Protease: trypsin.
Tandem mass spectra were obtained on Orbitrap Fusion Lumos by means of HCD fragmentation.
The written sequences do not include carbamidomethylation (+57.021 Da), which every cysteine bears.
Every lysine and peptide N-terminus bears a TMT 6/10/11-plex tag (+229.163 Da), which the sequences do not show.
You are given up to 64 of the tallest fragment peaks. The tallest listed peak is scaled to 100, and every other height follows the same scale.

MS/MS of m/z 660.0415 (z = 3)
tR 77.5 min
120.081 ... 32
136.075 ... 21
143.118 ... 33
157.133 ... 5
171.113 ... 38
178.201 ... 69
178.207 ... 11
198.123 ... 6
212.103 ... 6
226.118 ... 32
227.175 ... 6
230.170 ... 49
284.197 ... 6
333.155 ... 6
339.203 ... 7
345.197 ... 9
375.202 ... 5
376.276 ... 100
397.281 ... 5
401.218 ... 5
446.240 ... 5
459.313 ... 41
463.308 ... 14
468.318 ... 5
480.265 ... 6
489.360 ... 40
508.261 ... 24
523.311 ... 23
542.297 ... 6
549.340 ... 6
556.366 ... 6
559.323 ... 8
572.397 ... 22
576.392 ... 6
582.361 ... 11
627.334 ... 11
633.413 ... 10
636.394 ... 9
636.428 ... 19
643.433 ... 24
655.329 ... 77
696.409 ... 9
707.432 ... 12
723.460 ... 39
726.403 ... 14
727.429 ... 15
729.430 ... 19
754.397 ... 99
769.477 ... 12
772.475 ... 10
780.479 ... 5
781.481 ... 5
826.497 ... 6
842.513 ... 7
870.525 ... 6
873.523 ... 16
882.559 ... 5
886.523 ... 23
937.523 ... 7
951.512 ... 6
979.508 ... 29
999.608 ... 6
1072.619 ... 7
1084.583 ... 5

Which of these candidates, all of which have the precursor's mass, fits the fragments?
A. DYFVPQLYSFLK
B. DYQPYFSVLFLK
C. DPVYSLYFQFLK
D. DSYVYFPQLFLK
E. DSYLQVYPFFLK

Result: A, DYFVPQLYSFLK.

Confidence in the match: confident, 99%
Annotated peaks:
ion	m/z
imm. F	120.08
imm. Y	136.08
PQ-CO internal	198.12
PQ internal	226.12
cleaved tag	230.17
PQL internal	339.20
b1	345.20
y1	376.28
a2	480.27
y2	489.36
b2	508.26
a3	627.33
y3	636.43
b3	655.33
y4	723.46
a4	726.40
b4	754.40
y5	886.52
a6	951.51
b6	979.51
y6	999.61